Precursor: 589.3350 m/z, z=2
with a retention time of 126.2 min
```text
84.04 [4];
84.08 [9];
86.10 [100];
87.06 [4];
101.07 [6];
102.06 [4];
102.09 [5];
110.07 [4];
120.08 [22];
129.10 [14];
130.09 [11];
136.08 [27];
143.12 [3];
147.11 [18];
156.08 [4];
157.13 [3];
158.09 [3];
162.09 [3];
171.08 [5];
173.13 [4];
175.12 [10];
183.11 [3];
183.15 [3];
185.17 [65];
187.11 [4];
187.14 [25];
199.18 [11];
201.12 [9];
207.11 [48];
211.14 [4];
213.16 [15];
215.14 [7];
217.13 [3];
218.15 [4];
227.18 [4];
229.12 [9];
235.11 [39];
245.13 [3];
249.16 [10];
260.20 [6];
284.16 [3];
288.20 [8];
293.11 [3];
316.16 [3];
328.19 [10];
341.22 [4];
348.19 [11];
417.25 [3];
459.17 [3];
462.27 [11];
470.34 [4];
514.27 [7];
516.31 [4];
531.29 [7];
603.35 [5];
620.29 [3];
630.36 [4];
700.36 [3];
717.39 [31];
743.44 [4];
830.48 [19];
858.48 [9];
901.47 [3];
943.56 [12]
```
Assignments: 86.10 is immonium L/I, 207.11 is a2+, 235.11 is b2+, 717.39 is y6+, 120.08 is immonium F, 830.48 is y7+, 943.56 is y8+, 199.18 is internal-LI-CO, 348.19 is b3+, 175.12 is y1+, 201.12 is internal-VE-CO, 229.12 is internal-VE, 288.20 is y2+, 603.35 is y5+, 102.06 is immonium E, 84.04 is immonium E-H2O, 516.31 is y4+, 341.22 is internal-LIN, 227.18 is internal-LI, 87.06 is immonium N, 187.11 is internal-SV, 700.36 is y6-NH3+, 417.25 is y3+, 158.09 is y1-NH3+
Candidate peptides:
1. SFLINSVELR: very strong
PTMs: none
Chemical formula: C53H88N14O16
Monoisotopic mass: 1176.6503 Da
Precursor error: +4.4 ppm
Matched intensity: 52%
Bond coverage: 8 of 9
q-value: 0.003
Protein match: Vitellogenin-6 (vit-6, P18948)
Location: 259-268
Neutral mass: 1176.655 Da
Termini: one end was not made by the enzyme
Order taken from the database: S1-F2

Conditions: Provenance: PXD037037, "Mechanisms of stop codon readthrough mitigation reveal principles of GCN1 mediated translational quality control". The study's record names Caenorhabditis elegans and Homo sapiens. Proteins were subjected to digestion with trypsin. Spectra were acquired by HCD fragmentation; the instrument was Q Exactive HF.